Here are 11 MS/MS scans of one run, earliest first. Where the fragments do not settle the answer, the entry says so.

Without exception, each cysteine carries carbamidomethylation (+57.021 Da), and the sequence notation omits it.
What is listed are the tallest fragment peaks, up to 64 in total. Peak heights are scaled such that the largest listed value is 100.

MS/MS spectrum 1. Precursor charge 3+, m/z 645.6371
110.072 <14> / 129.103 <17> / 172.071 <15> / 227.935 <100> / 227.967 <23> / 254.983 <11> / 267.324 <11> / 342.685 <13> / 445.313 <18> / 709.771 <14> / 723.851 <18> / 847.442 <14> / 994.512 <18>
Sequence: GNAM[Oxidation]VEEGHFASEDVKAK
Match confidence: 90%
Peak labels: 445.313 [y4], 847.442 [y8], 994.512 [y9 +F], 723.851 [y13++], 172.071 [b2 +GN], 129.103 [y1-H2O], 110.072 [imm. H]

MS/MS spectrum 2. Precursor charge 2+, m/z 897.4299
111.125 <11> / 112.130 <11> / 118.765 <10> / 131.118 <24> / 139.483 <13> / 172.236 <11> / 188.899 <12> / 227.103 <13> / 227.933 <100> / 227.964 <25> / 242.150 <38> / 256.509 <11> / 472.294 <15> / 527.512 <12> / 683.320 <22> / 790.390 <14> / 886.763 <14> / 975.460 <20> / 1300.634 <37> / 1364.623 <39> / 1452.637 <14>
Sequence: LQTSPEYGQGM[Oxidation]NPISR
Match confidence: 90%
Peak labels: 472.294 [y4], 790.390 [y7 +GM[Oxidation]N], 975.460 [y9 +GQ], 1364.623 [y12 +PEY], 242.150 [b2 +LQ], 1300.634 [y12-CH4SO]

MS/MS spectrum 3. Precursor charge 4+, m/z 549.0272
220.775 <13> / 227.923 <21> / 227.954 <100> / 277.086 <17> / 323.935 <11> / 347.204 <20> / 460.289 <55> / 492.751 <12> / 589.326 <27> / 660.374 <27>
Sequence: DQKKTQEQLASEM[Oxidation]AELTAR
Match confidence: 60%
Peak labels: 347.204 [y3 +TAR], 460.289 [y4 +L], 589.326 [y5 +E], 660.374 [y6 +A], 277.086 [int EM[Oxidation]]

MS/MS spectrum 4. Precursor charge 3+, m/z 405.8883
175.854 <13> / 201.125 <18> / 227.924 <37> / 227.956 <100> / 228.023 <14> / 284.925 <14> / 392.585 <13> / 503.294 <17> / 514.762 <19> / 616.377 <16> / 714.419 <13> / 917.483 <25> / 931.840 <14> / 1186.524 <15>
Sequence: VAQDWLKEAR
Match confidence: 90%
Peak labels: 503.294 [y4], 616.377 [y5 +L], 917.483 [y7 +DW], 514.762 [y8-NH3++]

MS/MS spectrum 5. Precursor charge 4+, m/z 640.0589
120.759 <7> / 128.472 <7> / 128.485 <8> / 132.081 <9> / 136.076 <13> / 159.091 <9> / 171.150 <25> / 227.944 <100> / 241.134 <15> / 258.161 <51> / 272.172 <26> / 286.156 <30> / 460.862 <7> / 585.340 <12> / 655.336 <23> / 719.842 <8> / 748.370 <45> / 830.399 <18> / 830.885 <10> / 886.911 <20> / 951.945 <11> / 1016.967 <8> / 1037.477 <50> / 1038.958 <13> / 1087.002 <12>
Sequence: WVVVGDENYGEGSSREHAALEPR
Match confidence: 90%
Peak labels: 272.172 [y2 +PR], 585.340 [y5 +ALE], 655.336 [y12++], 748.370 [y14++ +GE], 886.911 [y16++ +NY], 1037.477 [y19++ +GDE], 1087.002 [y20++ +V], 286.156 [b2 +WV], 258.161 [a2], 136.076 [imm. Y], 159.091 [imm. W]

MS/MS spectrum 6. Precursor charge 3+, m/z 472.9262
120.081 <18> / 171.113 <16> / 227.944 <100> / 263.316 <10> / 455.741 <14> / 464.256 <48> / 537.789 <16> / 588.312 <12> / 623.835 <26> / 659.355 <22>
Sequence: VAATFPGDVDRLR
Match confidence: 90%
Peak labels: 464.256 [y8++], 537.789 [y9++ +F], 588.312 [y10++ +T], 623.835 [y11++ +A], 659.355 [y12++ +A], 171.113 [b2 +VA], 455.741 [y8-NH3++], 120.081 [imm. F]

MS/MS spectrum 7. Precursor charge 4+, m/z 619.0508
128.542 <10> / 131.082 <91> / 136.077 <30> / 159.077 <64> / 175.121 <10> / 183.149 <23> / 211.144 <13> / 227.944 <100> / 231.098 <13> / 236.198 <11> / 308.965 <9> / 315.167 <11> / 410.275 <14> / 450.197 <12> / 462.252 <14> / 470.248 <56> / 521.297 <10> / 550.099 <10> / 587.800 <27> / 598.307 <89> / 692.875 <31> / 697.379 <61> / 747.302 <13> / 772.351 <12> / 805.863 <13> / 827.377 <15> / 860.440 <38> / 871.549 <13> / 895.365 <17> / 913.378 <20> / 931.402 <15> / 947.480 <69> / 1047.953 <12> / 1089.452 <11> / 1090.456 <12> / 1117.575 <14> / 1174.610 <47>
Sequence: SAETEYHSPSPIGGLSYVQGHTR
Match confidence: 90%
Peak labels: 175.121 [y1 +R], 470.248 [y4 +GHT], 598.307 [y5 +Q], 697.379 [y6 +V], 860.440 [y7 +Y], 947.480 [y8 +S], 1117.575 [y10 +GL], 1174.610 [y11 +G], 587.800 [y11++], 692.875 [y13++ +PI], 462.252 [y13+++], 159.077 [b2 +SA], 1089.452 [b10], 131.082 [a2], 183.149 [int PI-CO], 211.144 [int PI], 231.098 [int ET], 315.167 [int GGLS], 136.077 [imm. Y], 1090.456 [b10 isotope]

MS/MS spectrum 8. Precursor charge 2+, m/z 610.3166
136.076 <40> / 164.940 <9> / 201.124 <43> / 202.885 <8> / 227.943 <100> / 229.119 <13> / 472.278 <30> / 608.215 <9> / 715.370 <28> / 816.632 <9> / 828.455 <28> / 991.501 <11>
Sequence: DLYLENPEVK
Match confidence: 90%
Peak labels: 472.278 [y4], 715.370 [y6 +EN], 828.455 [y7 +L], 991.501 [y8 +Y], 229.119 [b2 +DL], 201.124 [a2], 136.076 [imm. Y]

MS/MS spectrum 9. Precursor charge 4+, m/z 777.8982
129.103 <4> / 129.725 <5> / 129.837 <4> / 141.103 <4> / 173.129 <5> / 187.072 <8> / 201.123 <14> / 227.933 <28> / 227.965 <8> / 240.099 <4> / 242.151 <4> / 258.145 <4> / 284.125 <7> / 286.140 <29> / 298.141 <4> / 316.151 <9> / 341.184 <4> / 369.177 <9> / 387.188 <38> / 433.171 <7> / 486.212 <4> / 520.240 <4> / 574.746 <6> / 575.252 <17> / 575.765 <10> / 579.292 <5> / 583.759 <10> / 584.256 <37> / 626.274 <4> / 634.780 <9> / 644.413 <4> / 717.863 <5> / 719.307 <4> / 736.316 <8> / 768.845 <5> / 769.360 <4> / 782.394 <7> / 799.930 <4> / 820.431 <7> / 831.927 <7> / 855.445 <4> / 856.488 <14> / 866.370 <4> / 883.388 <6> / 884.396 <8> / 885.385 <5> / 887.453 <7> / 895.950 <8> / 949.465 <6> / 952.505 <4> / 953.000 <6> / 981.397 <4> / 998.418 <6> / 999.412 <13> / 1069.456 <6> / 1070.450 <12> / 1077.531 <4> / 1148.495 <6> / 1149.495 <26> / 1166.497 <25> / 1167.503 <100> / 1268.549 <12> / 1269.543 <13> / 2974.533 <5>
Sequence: ELHAQLQEQQIQVEM[Oxidation]DTSKPDLTAALR
Match confidence: 90%
Peak labels: 644.413 [y6], 856.488 [y8 +PD], 717.863 [y13++], 782.394 [y14++ +E], 831.927 [y15++ +V], 895.950 [y16++ +Q], 952.505 [y17++ +I], 579.292 [b5], 820.431 [b7 +LQ], 949.465 [b8 +E], 1077.531 [b9 +Q], 887.453 [y16-NH3++], 953.000 [y17++ isotope]

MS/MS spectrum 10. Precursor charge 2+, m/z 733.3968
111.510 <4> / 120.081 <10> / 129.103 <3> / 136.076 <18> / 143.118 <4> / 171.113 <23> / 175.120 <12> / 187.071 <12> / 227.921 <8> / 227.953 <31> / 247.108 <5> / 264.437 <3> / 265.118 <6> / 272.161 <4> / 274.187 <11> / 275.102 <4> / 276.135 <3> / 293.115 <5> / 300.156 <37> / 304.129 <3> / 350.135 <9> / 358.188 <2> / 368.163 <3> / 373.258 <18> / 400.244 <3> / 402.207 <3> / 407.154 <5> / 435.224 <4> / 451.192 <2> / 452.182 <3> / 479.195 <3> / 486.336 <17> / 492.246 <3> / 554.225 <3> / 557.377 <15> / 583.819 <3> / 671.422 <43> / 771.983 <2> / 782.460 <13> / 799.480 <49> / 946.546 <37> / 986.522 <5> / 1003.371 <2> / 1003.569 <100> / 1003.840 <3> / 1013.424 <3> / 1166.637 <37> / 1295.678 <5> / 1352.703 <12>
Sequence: LGEYGFQNALVVR
Match confidence: 99%
Peak labels: 175.120 [y1 +R], 274.187 [y2 +V], 373.258 [y3 +V], 486.336 [y4 +L], 557.377 [y5 +A], 671.422 [y6 +N], 799.480 [y7 +Q], 400.244 [y7++], 946.546 [y8 +F], 1003.569 [y9 +G], 1166.637 [y10 +Y], 583.819 [y10++], 1295.678 [y11 +E], 1352.703 [y12 +G], 171.113 [b2 +LG], 300.156 [b3 +E], 782.460 [y7-NH3], 143.118 [a2], 272.161 [a3], 187.071 [int GE], 265.118 [int EY-CO], 275.102 [int EY-H2O], 276.135 [int FQ], 293.115 [int EY], 350.135 [int GEY], 368.163 [int YGF], 407.154 [int GEYG], 120.081 [imm. F], 136.076 [imm. Y]

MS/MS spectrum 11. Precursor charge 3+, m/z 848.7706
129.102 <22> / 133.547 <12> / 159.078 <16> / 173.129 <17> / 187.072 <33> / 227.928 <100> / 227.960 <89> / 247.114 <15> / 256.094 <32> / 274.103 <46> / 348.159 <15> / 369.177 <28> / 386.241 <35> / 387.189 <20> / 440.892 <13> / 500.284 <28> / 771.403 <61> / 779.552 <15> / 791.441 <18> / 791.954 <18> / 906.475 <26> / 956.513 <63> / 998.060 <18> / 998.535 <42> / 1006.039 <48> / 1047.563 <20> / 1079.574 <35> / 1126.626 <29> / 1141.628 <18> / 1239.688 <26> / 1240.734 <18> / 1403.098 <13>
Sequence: DASLM[Oxidation]VTNDGATILKNIGVDNPAAK
Match confidence: 99%
Peak labels: 386.241 [y4], 500.284 [y5 +N], 771.403 [y8 +GVD], 998.535 [y10 +NI], 1126.626 [y11 +K], 956.513 [y19++], 1006.039 [y20++ +V], 1079.574 [y21++ +M[Oxidation]], 187.072 [b2 +DA], 274.103 [b3 +S], 387.189 [b4 +L], 129.102 [y1-H2O], 1047.563 [y21-CH4SO++], 256.094 [b3-H2O], 369.177 [b4-H2O], 159.078 [a2], 247.114 [int M[Oxidation]V], 348.159 [int SLM[Oxidation]]

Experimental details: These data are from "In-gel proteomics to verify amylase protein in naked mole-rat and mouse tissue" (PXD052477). Species listed for the study: Mus musculus and Heterocephalus glaber. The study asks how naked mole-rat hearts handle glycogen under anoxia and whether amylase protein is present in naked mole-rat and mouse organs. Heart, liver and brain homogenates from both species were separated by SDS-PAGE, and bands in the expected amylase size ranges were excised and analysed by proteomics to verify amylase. Sample details: extract: in-gel tryptic digest. Digestion was done with trypsin. Recorded with HCD fragmentation (instrument: Orbitrap Exploris 480).